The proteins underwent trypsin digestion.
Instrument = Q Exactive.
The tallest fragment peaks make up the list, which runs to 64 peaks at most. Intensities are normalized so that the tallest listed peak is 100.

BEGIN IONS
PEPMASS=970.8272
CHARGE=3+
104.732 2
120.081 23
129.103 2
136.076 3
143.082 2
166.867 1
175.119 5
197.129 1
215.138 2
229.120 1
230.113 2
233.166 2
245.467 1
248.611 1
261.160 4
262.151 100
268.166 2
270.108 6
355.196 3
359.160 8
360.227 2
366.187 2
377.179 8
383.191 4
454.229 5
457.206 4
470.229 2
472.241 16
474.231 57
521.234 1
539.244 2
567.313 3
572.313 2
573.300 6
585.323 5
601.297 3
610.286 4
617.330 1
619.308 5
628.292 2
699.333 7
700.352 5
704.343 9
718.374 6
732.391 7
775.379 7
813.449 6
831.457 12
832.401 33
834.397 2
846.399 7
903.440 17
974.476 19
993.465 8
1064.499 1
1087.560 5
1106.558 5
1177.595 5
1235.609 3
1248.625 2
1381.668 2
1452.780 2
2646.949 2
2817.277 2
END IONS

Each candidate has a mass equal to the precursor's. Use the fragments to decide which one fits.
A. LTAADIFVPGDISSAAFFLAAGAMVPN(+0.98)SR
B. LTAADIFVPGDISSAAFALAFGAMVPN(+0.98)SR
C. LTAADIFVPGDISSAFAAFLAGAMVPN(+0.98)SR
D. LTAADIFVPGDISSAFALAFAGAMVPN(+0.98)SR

A fits best. b and y ions matched: 16 for A, 14 for B, 14 for C and 14 for D.

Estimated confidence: very high
Ion assignments: 175.119 = y1+, 262.151 = y2+, 377.179 = y3+, 474.231 = y4+, 573.300 = y5+, 704.343 = y6+, 775.379 = y7+, 832.401 = y8+, 903.440 = y9+, 974.476 = y10+, 1087.560 = y11+, 215.138 = b2+, 472.241 = b5+, 585.323 = b6+, 732.391 = b7+, 831.457 = b8+, 457.206 = y4-NH3+, 197.129 = b2-H2O+, 268.166 = b3-H2O+, 454.229 = b5-H2O+, 567.313 = b6-H2O+, 813.449 = b8-H2O+, 143.082 = AA internal, 229.120 = DI internal, 230.113 = SAA internal, 233.166 = IF-CO internal, 261.160 = IF internal, 270.108 = PGD internal, 359.160 = TAAD internal, 360.227 = IFV internal, 383.191 = PGDI internal, 470.229 = PGDIS internal, 120.081 = F immonium